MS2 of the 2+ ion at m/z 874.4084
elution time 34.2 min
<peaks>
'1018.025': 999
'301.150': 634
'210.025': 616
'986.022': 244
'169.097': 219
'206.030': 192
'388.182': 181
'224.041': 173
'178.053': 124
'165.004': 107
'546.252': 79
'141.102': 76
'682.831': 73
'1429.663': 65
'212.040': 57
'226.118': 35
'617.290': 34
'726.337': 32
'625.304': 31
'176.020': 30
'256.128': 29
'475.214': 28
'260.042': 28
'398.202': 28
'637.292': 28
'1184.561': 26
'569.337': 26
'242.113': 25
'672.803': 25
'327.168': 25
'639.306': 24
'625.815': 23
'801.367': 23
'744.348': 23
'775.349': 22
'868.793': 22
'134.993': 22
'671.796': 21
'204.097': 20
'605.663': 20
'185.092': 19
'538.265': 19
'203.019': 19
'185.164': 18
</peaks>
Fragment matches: y3+ +AGG (204.10), y4+ +P (301.15), y5+ +S (388.18), y6+ +S (475.21), y7+ +A (546.25), y8+ +A (617.29), y10+ +SA (775.35), b9+ (744.35), b3-H2O+ (242.11), b8-H2O+ (639.31), b9-H2O+ (726.34), b15-H2O+ (1184.56), b18-H2O+ (1429.66), internal-PAG (226.12), internal-APS (256.13), internal-APSA (327.17), internal-PSAAA (398.20)
Peptide candidates:
1) STAPSAAASASASAAASSPAGG	probable, 90%
PTMs: none; Molecular formula: C69H114N22O31; Mass error: +0.1 ppm; Matched intensity: 29%; Bonds covered: 8 of 21; Termini: one end was not made by the enzyme; Stretches of unproven order: S1-S9, A10-A12, S13-A14, A20-G22

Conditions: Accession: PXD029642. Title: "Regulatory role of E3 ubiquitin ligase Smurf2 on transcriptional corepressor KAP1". The sample originates from Homo sapiens. Experimental condition: strain: HEK293T; material: cells; genotype: FLAG-KAP1 overexpression. Enzyme: trypsin. These are HCD spectra acquired on Q Exactive.